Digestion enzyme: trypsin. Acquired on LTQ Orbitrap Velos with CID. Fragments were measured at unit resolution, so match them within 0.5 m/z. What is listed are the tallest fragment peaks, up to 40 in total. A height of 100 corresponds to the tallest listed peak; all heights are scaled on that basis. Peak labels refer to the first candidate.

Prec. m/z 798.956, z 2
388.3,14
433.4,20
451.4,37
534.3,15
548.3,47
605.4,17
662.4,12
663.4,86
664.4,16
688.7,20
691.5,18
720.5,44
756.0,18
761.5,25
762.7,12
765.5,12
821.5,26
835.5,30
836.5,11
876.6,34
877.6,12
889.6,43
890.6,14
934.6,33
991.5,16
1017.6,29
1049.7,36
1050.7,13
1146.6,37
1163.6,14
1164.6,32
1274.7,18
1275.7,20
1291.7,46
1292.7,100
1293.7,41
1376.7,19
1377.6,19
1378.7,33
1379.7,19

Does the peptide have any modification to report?
Modified: yes (an iTRAQ 8-plex tag on the N-terminus and an iTRAQ 8-plex tag on K8).

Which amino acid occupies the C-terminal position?
Lysine, i.e. K.

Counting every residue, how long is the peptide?
Residue count: 8.

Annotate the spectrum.
y1 451.4, y4 821.5, y5 934.6, y6 1049.7, y7 1164.6, b2 548.3, b3 663.4, b5 889.6, b6 1017.6, b7 1146.6, y3-NH3 691.5, b1 or y1-H2O 433.4, b3+i 664.4, b5+i 890.6, y6+i 1050.7

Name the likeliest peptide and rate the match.
[iTRAQ8plex]-QDDIIQEK[iTRAQ8plex]
Est. probability: 99%

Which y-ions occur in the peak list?
y1, y4, y5, y6 and y7.

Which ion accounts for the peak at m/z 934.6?
Ion y5 is the peak at m/z 934.6: the last 5 residues (IIQEK), charge 1+.

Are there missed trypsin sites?
No, none.

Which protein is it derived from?
ubiquitinyl hydrolase 1 (Otud7b, A0A0G2K5N0, Rattus norvegicus), residues 109 to 116.